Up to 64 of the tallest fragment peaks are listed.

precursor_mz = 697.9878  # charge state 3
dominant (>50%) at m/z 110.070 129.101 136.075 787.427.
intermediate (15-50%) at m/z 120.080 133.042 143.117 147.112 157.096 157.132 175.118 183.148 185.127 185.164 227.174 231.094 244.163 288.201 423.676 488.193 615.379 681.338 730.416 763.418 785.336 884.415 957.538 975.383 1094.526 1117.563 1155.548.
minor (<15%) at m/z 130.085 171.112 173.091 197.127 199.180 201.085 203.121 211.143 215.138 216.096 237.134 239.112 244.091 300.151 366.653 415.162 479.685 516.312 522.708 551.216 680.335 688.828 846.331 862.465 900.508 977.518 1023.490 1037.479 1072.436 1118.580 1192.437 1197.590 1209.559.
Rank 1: HVHDENNEC[Carbamidomethyl]GIGDVVEIR, probability 99%
Molecular formula: C85H134N28O32S; Calculated mass: 2090.9440 Da; Precursor error: -1.1 ppm; Intensity explained: 38%; Cleavages seen: 11 of 17; Cleavage: one end was not made by the enzyme; Stretches of unproven order: H1-V2, H3-N6, G12-D13, V15-E16
Peaks accounted for:
H immonium	110.07
C(cam) immonium	133.04
y1	175.12
b2	237.13
y2	288.20
b6++	366.65
b7-NH3++	415.16
b7++	423.68
b8-NH3++	479.69
b8++	488.19
y4	516.31
y5	615.38
y7	787.43
y8	900.51
y9	957.54
b8	975.38
y10	1117.56
b10	1192.44

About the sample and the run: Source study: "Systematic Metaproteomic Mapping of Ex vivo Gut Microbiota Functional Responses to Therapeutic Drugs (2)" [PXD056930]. The proteins had been digested by trypsin. The spectra come from Orbitrap Exploris 480, and fragmentation was by HCD.